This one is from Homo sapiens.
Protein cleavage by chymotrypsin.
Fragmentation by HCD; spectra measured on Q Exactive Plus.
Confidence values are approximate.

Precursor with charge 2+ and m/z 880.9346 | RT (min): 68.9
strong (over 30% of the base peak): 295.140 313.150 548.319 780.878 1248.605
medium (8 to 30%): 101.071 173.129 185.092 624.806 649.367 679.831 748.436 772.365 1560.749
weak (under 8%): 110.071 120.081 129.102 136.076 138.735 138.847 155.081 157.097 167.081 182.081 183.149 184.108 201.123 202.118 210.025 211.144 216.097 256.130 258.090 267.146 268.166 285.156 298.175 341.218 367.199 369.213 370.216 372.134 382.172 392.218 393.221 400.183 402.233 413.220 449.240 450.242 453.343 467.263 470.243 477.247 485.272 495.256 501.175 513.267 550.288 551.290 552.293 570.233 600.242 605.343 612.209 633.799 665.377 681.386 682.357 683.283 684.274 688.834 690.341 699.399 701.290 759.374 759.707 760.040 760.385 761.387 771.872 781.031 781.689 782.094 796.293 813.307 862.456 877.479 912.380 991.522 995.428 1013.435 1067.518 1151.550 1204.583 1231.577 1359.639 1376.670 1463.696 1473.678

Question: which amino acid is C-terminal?
Y (tyrosine).

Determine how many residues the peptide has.
Peptide length = 15 residues.

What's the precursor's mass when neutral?
1759.855 Da, obtained as 2 × (m/z − 1.00728).

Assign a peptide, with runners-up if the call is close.
SLPSQPC[+57.0215]NEVTPRIY (0.99)

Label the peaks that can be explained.
y10+ 1248.605
y13++ 780.878
int(PSQ-H2O) 295.140
y4+ 548.319
int(PSQ) 313.150
y5+ 649.367
y10++ 624.806
a2+ 173.129
Imm-Q 101.071
y11-H2O++ 679.831
y13-NH3++ 772.365
y6+ 748.436
int(PS) 185.092
y13+ 1560.749
y12+ 1463.696
b2+ 201.123
y8+ 991.522
y7+ 877.479
int(LP) 211.144
b5-H2O+ 495.256
y9+ 1151.550
int(PS-H2O) 167.081
y11+ 1376.670
y13-H2O++ 771.872
b9+ 1013.435
int(PC[+57.0215]NE) 501.175
int(PS-CO) 157.097
y11-NH3+ 1359.639
int(SQ) 216.097
y11++ 688.834
int(PC[+57.0215]NEV) 600.242
int(PC[+57.0215]) 258.090
int(LP-CO) 183.149
y10-NH3+ 1231.577
a5+ 485.272
b3+ 298.175
b5+ 513.267
Imm-Y 136.076
y1+ 182.081
int(PSQPC[+57.0215]N) 684.274
b4-H2O+ 367.199
int(PC[+57.0215]NEVT) 701.290
int(PC[+57.0215]N) 372.134
b9-H2O+ 995.428
int(PSQPC[+57.0215]) 570.233

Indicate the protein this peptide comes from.
Dual specificity protein phosphatase 3 (DUSP3, P51452), residues 24 to 38.

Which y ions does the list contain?
y1, y4, y5, y6, y7, y8, y9, y10, y11, y12 and y13.

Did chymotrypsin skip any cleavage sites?
Missed sites: 0.